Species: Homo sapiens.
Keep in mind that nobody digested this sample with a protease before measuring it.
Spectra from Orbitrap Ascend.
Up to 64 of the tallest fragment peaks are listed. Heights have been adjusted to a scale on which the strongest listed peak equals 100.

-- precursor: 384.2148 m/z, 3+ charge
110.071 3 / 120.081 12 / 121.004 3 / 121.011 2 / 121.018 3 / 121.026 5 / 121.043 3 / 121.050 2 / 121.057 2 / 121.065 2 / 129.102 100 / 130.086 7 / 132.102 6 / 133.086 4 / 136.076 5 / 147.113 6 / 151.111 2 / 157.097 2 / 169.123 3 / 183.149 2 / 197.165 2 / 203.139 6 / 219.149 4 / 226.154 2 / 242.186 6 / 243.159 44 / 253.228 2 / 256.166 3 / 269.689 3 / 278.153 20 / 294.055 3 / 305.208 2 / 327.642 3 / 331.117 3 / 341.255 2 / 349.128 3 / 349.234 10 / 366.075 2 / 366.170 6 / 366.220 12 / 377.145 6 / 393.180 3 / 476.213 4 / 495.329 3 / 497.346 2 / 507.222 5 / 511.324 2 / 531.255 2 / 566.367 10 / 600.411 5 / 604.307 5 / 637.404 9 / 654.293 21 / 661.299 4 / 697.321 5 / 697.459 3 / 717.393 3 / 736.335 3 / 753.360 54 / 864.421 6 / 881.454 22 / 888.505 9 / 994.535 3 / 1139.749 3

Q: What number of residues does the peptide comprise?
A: 10 amino acid residues.

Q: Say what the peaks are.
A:
y(1) +K: 147.11
y(2) +M: 278.15
y(3) +D: 393.18
y(4) +N: 507.22
y(5) +F: 654.29
y(6) +V: 753.36
y(7) +K: 881.45
y(8) +I: 994.54
b(2) +GV: 157.10
b(5) +IKV: 497.35
y(1)-NH3: 130.09
y(6)-NH3: 736.34
y(7)-NH3: 864.42
a(2): 129.10
a(3): 242.19
int(VIK): 341.26
int(FND): 377.15
int(VFND): 476.21
imm. F: 120.08

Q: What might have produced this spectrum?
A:
1) GVIKVFNDMK (99%)

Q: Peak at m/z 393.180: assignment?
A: mz=393.180; ion=y(3); description=the last 3 residues (DMK), charge 1+

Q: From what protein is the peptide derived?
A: Cofilin-1 (CFL1, P23528), residues 10 to 19.